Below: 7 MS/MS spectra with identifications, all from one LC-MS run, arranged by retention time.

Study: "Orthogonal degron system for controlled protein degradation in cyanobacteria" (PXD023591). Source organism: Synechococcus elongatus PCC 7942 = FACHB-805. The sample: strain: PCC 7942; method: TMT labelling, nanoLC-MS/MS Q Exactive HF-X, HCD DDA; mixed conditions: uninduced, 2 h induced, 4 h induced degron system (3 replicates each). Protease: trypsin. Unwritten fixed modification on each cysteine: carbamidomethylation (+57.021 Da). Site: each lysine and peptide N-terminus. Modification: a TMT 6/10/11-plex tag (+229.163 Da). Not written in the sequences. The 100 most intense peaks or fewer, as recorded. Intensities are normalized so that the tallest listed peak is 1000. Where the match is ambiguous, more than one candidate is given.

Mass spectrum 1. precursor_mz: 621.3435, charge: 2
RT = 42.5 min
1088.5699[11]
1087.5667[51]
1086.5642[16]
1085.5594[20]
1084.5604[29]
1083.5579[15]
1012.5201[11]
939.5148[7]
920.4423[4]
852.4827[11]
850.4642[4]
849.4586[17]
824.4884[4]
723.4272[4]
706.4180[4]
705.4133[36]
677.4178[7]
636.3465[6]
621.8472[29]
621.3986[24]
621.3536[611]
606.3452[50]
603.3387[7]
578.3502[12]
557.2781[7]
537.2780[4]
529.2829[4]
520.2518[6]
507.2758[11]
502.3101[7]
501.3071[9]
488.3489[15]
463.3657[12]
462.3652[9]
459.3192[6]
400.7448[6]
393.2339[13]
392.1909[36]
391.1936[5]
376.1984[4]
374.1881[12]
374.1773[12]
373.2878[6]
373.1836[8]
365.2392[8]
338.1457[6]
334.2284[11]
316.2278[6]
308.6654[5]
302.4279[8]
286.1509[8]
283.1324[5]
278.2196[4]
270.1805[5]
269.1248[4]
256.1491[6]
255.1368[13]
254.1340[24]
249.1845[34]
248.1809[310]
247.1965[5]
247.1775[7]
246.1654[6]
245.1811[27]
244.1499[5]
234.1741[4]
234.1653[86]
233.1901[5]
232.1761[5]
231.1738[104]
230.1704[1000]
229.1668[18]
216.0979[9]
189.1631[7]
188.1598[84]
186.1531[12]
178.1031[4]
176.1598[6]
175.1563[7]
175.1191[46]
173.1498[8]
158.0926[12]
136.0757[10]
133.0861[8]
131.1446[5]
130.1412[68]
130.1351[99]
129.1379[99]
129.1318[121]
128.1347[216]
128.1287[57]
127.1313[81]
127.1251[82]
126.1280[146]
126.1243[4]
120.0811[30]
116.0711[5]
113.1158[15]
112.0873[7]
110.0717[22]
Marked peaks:
112.09: immonium R-NH3
120.08: immonium F
126.12: tag reporter
126.13: tag reporter
127.13: tag reporter
127.13: tag reporter
128.13: tag reporter
128.13: tag reporter
129.13: tag reporter
129.14: tag reporter
130.14: tag reporter
130.14: tag reporter
131.14: tag reporter
136.08: immonium Y
158.09: y1-NH3
175.12: y1
230.17: cleaved tag
231.17: cleaved tag+i
232.18: cleaved tag+2i
286.15: y2-NH3
365.24: a1
373.18: y3-NH3
393.23: b1
507.28: b3
520.25: y4-NH3
537.28: y4
578.35: a4
606.35: b4
636.35: y5
677.42: a5
705.41: b5
706.42: b5+i
824.49: a6
849.46: y8
850.46: y8+i
852.48: b6
939.51: b7
Best candidate: YGGVVFSQR
Probability: 90%
PTMs: only the fixed ones | Theoretical neutral mass: 1240.6767 Da | Backbone bonds with an ion: 7 of 8

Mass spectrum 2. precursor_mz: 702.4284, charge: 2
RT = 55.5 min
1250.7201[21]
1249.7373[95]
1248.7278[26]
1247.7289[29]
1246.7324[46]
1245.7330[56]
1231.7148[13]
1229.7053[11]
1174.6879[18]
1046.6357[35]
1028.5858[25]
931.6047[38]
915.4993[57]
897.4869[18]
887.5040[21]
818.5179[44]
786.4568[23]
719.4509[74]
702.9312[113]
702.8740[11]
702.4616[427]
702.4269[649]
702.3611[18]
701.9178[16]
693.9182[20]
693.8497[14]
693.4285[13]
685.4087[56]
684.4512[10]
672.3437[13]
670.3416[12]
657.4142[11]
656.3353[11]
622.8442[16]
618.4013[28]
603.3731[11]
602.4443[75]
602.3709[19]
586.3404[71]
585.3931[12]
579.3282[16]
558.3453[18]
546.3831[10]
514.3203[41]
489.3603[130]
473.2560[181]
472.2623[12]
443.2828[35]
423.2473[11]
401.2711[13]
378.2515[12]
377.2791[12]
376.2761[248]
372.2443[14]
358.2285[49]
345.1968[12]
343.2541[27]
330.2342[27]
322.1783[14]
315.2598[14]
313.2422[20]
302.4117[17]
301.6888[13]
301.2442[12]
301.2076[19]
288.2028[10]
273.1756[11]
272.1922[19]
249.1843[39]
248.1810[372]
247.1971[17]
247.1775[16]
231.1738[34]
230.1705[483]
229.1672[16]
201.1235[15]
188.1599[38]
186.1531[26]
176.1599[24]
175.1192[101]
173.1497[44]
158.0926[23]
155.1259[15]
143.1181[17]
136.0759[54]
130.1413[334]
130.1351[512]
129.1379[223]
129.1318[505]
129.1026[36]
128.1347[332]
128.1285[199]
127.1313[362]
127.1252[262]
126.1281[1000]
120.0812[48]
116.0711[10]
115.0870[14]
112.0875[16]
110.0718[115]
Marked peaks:
126.13: tag reporter
127.13: tag reporter
127.13: tag reporter
128.13: tag reporter
128.13: tag reporter
129.13: tag reporter
129.14: tag reporter
130.14: tag reporter
130.14: tag reporter
230.17: cleaved tag
231.17: cleaved tag+i
330.23: a1
358.23: b1
376.28: y1
377.28: y1+i
473.26: b2
489.36: y2
558.35: a3
586.34: b3
618.40: y3
657.41: a4
685.41: b4
693.43: parent-H2O^2
693.92: parent-NH3^2
702.43: parent^2
702.93: parent^2+i
719.45: y4
786.46: b5
818.52: y5
887.50: a6
897.49: b6-H2O
915.50: b6
931.60: y6
1028.59: b7
1046.64: y7
Best candidate: QDIVTELK
Probability: 99%
PTMs: only the fixed ones | Theoretical neutral mass: 1402.8437 Da | Backbone bonds with an ion: 7 of 7

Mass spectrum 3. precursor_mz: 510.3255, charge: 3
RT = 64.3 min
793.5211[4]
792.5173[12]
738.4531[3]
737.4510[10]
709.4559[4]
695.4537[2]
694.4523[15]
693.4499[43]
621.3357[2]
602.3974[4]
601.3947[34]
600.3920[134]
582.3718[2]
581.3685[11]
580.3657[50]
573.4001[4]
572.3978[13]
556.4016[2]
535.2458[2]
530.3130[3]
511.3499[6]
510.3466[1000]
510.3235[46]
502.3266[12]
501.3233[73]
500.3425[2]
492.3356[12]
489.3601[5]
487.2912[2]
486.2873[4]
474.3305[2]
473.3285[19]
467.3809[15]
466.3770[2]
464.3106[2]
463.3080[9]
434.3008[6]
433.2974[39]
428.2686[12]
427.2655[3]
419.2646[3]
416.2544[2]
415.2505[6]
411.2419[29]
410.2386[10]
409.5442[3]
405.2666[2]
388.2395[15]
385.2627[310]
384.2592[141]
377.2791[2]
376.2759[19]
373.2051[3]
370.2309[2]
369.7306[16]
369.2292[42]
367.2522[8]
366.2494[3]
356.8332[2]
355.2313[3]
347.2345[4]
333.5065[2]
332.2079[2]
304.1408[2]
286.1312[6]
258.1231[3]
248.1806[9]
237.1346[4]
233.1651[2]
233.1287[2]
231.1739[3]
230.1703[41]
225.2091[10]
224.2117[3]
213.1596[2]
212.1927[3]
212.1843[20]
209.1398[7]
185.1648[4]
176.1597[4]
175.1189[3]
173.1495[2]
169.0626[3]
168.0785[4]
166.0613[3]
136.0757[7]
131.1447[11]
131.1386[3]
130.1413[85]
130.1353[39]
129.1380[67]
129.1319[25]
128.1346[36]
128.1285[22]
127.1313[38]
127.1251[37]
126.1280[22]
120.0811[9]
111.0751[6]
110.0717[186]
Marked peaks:
110.07: immonium H
111.08: immonium H+i
120.08: immonium F
126.13: tag reporter
127.13: tag reporter
127.13: tag reporter
128.13: tag reporter
128.13: tag reporter
129.13: tag reporter
129.14: tag reporter
130.14: tag reporter
130.14: tag reporter
131.14: tag reporter
131.14: tag reporter
185.16: IV-CO internal
209.14: VH-CO internal
213.16: IV internal
230.17: cleaved tag
231.17: cleaved tag+i
237.13: VH internal
369.23: b5^2
369.73: b5^2+i
370.23: b5^2+2i
376.28: y1
377.28: y1+i
388.24: b2
433.30: y2
434.30: y2+i
473.33: a3
474.33: a3+i
501.32: b3
502.33: b3+i
510.32: parent^3
572.40: a4
573.40: a4+i
580.37: y3
581.37: y3+i
582.37: y3+2i
600.39: b4
601.39: b4+i
602.40: b4+2i
693.45: y4
694.45: y4+i
695.45: y4+2i
709.46: a5
737.45: b5
738.45: b5+i
792.52: y5
793.52: y5+i
Best candidate: TGIVHVLFGK
Probability: 99%
PTMs: only the fixed ones | Theoretical neutral mass: 1527.9543 Da | Backbone bonds with an ion: 8 of 9

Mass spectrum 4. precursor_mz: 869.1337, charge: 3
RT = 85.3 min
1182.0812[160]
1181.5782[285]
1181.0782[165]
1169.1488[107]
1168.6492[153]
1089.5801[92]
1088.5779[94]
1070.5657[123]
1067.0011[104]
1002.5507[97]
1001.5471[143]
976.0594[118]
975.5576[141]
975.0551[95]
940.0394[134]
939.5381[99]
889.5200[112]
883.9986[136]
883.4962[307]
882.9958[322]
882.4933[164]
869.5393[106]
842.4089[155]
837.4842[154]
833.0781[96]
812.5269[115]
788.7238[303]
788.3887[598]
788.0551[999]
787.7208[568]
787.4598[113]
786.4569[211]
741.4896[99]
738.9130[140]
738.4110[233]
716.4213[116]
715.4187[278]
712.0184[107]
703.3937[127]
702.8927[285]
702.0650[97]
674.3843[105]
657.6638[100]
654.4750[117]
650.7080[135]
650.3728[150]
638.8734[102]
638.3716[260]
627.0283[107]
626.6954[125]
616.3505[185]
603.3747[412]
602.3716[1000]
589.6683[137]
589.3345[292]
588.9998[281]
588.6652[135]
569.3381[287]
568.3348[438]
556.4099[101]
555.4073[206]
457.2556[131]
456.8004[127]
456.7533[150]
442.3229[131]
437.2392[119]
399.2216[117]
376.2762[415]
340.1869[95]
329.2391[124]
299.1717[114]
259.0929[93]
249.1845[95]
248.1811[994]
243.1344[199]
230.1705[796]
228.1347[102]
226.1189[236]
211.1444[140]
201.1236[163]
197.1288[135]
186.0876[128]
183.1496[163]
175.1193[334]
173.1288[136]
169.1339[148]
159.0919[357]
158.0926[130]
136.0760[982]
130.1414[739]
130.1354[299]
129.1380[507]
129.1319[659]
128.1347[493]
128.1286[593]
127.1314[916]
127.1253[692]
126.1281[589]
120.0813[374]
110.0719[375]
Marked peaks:
126.13: tag reporter
127.13: tag reporter
127.13: tag reporter
128.13: tag reporter
128.13: tag reporter
129.13: tag reporter
129.14: tag reporter
130.14: tag reporter
130.14: tag reporter
159.09: immonium W
230.17: cleaved tag
329.24: b1
376.28: y1
602.37: y3
603.37: y3+i
616.35: b4
715.42: b5
716.42: b5+i
786.46: b6
787.46: b6+i
889.52: y6
1001.55: b9
1002.55: b9+i
1070.57: b10-H2O
1088.58: b10
1089.58: b10+i
Best candidate: VDTAVASGASLEEAWSSIPEK
Probability: 99%
PTMs: only the fixed ones | Theoretical neutral mass: 2604.3689 Da | Backbone bonds with an ion: 9 of 20

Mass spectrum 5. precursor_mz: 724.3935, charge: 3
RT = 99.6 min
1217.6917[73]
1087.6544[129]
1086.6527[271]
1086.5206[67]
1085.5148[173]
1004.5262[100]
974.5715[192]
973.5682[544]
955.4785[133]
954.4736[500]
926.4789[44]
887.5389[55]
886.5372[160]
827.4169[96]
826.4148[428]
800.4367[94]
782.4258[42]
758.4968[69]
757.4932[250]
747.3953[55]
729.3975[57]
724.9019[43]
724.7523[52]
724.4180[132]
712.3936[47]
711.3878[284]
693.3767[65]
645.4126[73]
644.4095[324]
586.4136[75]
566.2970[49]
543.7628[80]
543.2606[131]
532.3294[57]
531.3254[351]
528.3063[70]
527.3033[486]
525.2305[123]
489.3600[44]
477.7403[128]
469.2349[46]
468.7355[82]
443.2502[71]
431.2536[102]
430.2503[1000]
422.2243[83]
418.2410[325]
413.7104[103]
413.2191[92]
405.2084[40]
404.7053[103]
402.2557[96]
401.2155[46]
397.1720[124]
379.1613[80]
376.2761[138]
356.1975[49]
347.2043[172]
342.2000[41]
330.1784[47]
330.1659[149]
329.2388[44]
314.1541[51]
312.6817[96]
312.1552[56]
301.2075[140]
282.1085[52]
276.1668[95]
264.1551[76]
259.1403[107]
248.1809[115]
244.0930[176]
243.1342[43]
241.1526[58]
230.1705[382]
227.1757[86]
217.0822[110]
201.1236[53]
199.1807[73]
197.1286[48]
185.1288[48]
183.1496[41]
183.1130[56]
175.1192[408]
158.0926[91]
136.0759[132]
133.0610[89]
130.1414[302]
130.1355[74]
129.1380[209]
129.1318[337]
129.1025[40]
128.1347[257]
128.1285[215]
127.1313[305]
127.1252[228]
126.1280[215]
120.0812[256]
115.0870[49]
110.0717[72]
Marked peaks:
126.13: tag reporter
127.13: tag reporter
127.13: tag reporter
128.13: tag reporter
128.13: tag reporter
129.13: tag reporter
129.14: tag reporter
130.14: tag reporter
130.14: tag reporter
158.09: y1-NH3
175.12: y1
183.11: LS-H2O internal
185.13: LA internal
199.18: LL-CO internal
201.12: LS internal
217.08: SE internal
227.18: LL internal
230.17: cleaved tag
243.13: EL internal
244.09: DQ internal
259.14: y2-NH3
276.17: y2
301.21: b1
312.16: LSE-H2O internal
330.17: LSE internal
330.18: y3-NH3
347.20: y3
397.17: PPSD internal
401.22: y4-NH3
402.26: a2
418.24: y4
430.25: b2
431.25: b2+i
443.25: LSEL internal
525.23: PPSDQ internal
527.30: b3
528.31: b3+i
531.33: y5
532.33: y5+i
644.41: y6
645.41: y6+i
693.38: b5-H2O
711.39: b5
712.39: b5+i
757.49: y7
758.50: y7+i
826.41: b6
827.42: b6+i
886.54: y8
887.54: y8+i
926.48: a7
954.47: b7
955.48: b7+i
973.57: y9
974.57: y9+i
1085.51: b8
1086.52: b8+i
1086.65: y10
1087.65: y10+i
1217.69: y11
Best candidate: AEPPSDQMLSELLLAATR
Probability: 99%
PTMs: only the fixed ones | Theoretical neutral mass: 2170.1507 Da | Backbone bonds with an ion: 16 of 17

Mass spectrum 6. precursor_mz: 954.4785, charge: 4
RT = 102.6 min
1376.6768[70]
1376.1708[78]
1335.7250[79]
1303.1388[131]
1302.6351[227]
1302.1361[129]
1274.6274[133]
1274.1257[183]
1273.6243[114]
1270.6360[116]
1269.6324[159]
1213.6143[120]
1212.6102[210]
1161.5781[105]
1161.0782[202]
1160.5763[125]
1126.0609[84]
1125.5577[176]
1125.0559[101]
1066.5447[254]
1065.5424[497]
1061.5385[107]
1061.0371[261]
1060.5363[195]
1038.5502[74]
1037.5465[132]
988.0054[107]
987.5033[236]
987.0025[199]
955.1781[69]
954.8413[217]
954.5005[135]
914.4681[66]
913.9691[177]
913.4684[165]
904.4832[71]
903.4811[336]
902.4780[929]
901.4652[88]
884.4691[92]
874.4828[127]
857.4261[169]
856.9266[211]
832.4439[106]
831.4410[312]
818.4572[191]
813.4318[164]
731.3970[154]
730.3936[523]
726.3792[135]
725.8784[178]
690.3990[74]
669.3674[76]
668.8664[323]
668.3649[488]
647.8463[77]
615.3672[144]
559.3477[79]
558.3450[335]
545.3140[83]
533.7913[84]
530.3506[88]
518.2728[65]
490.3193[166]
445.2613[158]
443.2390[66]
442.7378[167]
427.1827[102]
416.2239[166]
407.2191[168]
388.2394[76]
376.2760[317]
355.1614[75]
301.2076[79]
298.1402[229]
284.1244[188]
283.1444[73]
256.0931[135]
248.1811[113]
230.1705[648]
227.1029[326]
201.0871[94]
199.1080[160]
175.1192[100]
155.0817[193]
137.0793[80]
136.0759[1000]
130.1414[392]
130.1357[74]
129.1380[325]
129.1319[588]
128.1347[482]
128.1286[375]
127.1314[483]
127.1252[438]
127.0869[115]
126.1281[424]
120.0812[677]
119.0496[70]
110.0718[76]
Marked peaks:
120.08: immonium F
126.13: tag reporter
127.09: GP-CO internal
127.13: tag reporter
127.13: tag reporter
128.13: tag reporter
128.13: tag reporter
129.13: tag reporter
129.14: tag reporter
130.14: tag reporter
130.14: tag reporter
136.08: immonium Y
137.08: immonium Y+i
155.08: GP internal
199.11: PE-CO internal
201.09: EA internal
227.10: PE internal
230.17: cleaved tag
284.12: GPE internal
298.14: PEA internal
301.21: b1
355.16: GPEA internal
376.28: y1
388.24: b2
427.18: PEAE internal
445.26: b3
490.32: y2
518.27: DVRF internal
530.35: a4
558.35: b4
559.35: b4+i
615.37: b5
668.36: y9^2
668.87: y9^2+i
669.37: y9^2+2i
690.40: y4
725.88: y10^2
726.38: y10^2+i
730.39: b6
731.40: b6+i
813.43: b7-H2O
818.46: y5
831.44: b7
832.44: b7+i
856.93: y12^2
857.43: y12^2+i
874.48: a8
884.47: b8-H2O
902.48: b8
903.48: b8+i
904.48: b8+2i
913.47: y13^2
913.97: y13^2+i
914.47: y13^2+2i
987.00: y14^2
987.50: y14^2+i
988.01: y14^2+2i
1037.55: a9
1038.55: a9+i
1060.54: y15^2
1061.04: y15^2+i
1061.54: y15^2+2i
1065.54: b9
1066.54: b9+i
1125.06: y16^2
1125.56: y16^2+i
1126.06: y16^2+2i
1160.58: y17^2
1161.08: y17^2+i
1161.58: y17^2+2i
1212.61: b10
1213.61: b10+i
1269.63: b11
1270.64: b11+i
1273.62: y19^2
1274.13: y19^2+i
1274.63: y19^2+2i
1302.14: y20^2
1302.64: y20^2+i
1303.14: y20^2+2i
1335.73: y9
Best candidate: ASGIGDTAYFGPEAEFFIFDDVRFDQAENK
Probability: 99%
PTMs: only the fixed ones | Theoretical neutral mass: 3813.8568 Da | Backbone bonds with an ion: 23 of 29

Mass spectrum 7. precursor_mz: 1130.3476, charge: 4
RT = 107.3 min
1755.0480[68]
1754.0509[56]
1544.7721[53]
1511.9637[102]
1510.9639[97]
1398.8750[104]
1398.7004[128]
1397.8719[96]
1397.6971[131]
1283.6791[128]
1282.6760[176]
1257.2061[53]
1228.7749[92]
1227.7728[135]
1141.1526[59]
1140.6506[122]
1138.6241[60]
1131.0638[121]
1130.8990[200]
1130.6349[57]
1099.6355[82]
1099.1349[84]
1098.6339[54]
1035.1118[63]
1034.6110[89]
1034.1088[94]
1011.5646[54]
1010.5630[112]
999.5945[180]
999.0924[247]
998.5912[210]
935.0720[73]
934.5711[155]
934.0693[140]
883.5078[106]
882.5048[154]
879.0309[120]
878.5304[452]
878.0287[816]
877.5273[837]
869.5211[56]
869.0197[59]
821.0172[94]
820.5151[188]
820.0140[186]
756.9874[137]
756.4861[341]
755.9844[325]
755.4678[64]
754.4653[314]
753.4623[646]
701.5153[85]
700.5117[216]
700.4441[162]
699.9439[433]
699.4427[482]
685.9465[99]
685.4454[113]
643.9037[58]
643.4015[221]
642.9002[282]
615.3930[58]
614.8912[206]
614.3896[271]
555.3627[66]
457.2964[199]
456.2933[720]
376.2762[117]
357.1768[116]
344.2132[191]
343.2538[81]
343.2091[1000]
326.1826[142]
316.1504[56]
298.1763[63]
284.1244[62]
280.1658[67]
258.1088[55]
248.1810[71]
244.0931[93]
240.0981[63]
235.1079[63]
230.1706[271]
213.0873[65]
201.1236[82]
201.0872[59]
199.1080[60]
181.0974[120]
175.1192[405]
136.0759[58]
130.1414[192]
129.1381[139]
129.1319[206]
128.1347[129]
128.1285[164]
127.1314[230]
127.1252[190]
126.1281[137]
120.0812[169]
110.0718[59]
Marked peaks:
120.08: immonium F
126.13: tag reporter
127.13: tag reporter
127.13: tag reporter
128.13: tag reporter
128.13: tag reporter
129.13: tag reporter
129.14: tag reporter
130.14: tag reporter
175.12: y1
181.10: PT-H2O internal
199.11: PT internal
201.09: EA internal
201.12: TV internal
230.17: cleaved tag
235.11: FS internal
240.10: QE-H2O internal
244.09: QD internal
258.11: QE internal
280.17: PTV-H2O internal
298.18: PTV internal
316.15: TVD internal
326.18: y3-NH3
343.21: y3
343.25: b1
344.21: y3+i
357.18: LQD internal
456.29: y4
457.30: y4+i
555.36: y5
614.39: b7^2
614.89: b7^2+i
615.39: b7^2+2i
642.90: b8^2
643.40: b8^2+i
643.90: b8^2+2i
699.44: b9^2
699.94: b9^2+i
700.44: b9^2+2i
700.51: b2
701.52: b2+i
753.46: y7
754.47: y7+i
755.47: y7+2i
755.98: b10^2
756.49: b10^2+i
756.99: b10^2+2i
820.01: b11^2
820.52: b11^2+i
821.02: b11^2+2i
869.02: b12-NH3^2
869.52: b12-NH3^2+i
877.53: b12^2
878.03: b12^2+i
878.53: b12^2+2i
879.03: b12^2+3i
882.50: y8
883.51: y8+i
934.07: b13^2
934.57: b13^2+i
935.07: b13^2+2i
998.59: b14^2
999.09: b14^2+i
999.59: b14^2+2i
1010.56: y9
1011.56: y9+i
1034.11: b15^2
1034.61: b15^2+i
1035.11: b15^2+2i
1098.63: b16^2
1099.13: b16^2+i
1099.64: b16^2+2i
1138.62: y10
1140.65: b17-NH3^2
1141.15: b17-NH3^2+i
1227.77: b7
1228.77: b7+i
1282.68: y12
1283.68: y12+i
1397.70: y13
1397.87: b9
1398.70: y13+i
1398.88: b9+i
1510.96: b10
1511.96: b10+i
1544.77: y14
1754.05: b12
1755.05: b12+i
Best candidate: LKPLTTDGLLQDIEAETVDFSDNFDGSQQEPTVLPAR
Probability: 90%
PTMs: only the fixed ones | Theoretical neutral mass: 4517.3219 Da | Backbone bonds with an ion: 23 of 36